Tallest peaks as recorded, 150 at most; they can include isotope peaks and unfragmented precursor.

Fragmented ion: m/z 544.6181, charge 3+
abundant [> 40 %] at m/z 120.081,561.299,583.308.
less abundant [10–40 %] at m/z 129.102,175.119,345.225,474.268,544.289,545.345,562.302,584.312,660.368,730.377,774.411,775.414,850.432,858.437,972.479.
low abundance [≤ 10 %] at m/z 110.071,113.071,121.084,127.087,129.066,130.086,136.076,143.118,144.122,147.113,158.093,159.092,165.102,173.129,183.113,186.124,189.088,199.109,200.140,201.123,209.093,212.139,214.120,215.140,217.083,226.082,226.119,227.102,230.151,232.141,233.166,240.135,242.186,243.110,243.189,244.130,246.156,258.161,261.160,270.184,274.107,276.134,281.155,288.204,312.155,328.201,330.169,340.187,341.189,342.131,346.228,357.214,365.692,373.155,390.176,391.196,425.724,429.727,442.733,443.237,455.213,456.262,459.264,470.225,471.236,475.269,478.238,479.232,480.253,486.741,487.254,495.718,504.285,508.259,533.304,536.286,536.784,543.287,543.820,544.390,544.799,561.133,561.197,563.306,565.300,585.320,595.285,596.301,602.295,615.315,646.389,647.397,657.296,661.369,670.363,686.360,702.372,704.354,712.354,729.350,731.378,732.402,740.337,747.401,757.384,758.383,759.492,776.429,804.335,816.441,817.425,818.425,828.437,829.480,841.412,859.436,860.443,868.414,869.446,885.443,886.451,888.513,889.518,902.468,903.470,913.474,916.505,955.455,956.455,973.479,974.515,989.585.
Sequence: KDPELFQNVSEGLR
ID confidence: confident, 99%
Alternatives: none in contention
Chemical formula: C71H114N20O24
Calculated monoisotopic mass: 1630.8315 Da
Error: +0.6 ppm
Cleavages seen: 11 of 13
Stretches of unproven order: K1-D2, P3-E4
Assignments:
| m/z | ion |
|---|---|
| 561.299 | y5 |
| 120.081 | F immonium |
| 583.308 | b5 |
| 774.411 | y7 |
| 562.302 | y5 isotope |
| 730.377 | b6 |
| 972.479 | b8 |
| 660.368 | y6 |
| 474.268 | y4 |
| 345.225 | y3 |
| 175.119 | y1 |
| 858.437 | b7 |
| 584.312 | b5 isotope |
| 775.414 | y7 isotope |
| 885.443 | y8-NH3 |
| 973.479 | b8 isotope |
| 731.378 | b6 isotope |
| 244.130 | b2 |
| 470.225 | b4 |
| 340.187 | internal-PEL |
| 757.384 | y7-NH3 |
| 227.102 | b2-NH3 |
| 955.455 | b8-NH3 |
| 902.468 | y8 |
| 276.134 | internal-FQ |
| 859.436 | b7 isotope |
| 186.124 | internal-NV-CO |
| 487.254 | internal-PELF |
| 121.084 | F immonium isotope |
| 661.369 | y6 isotope |
| 243.110 | internal-QN |
| 442.733 | y8-H2O^2 |
| 486.741 | b8^2 |
| 226.119 | b2-H2O |
| 455.213 | internal-DPEL |
| 886.451 | y8-NH3 isotope |
| 365.692 | b6^2 |
| 475.269 | y4 isotope |
| 443.237 | y8-H2O^2 isotope |
| 158.093 | y1-NH3 |
| 758.383 | y7-NH3 isotope |
| 342.131 | internal-DPE |
| 615.315 | internal-PELFQ |
| 563.306 | y5 2nd isotope |
| 956.455 | b8-NH3 isotope |
| 346.228 | y3 isotope |
| 565.300 | b5-H2O |
| 288.204 | y2 |
| 390.176 | internal-FQN |
| 860.443 | b7 2nd isotope |
| 903.470 | y8 isotope |
| 841.412 | b7-NH3 |
| 217.083 | internal-SE |
| 189.088 | internal-SE-CO |
| 328.201 | y3-NH3 |
| 341.189 | internal-PEL isotope |
| 281.155 | y5^2 |
| 214.120 | internal-NV |
| 585.320 | b5 2nd isotope |
| 261.160 | internal-LF |
| 233.166 | internal-LF-CO |

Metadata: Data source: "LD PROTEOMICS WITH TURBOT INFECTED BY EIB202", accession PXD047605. organism=Scophthalmus maximus. Sample details: material: liver lipid droplets; time: 48 hours post-injection; treatment: PBS injection (control). The proteins were cleaved with trypsin. Run on Q Exactive HF, fragmented with HCD.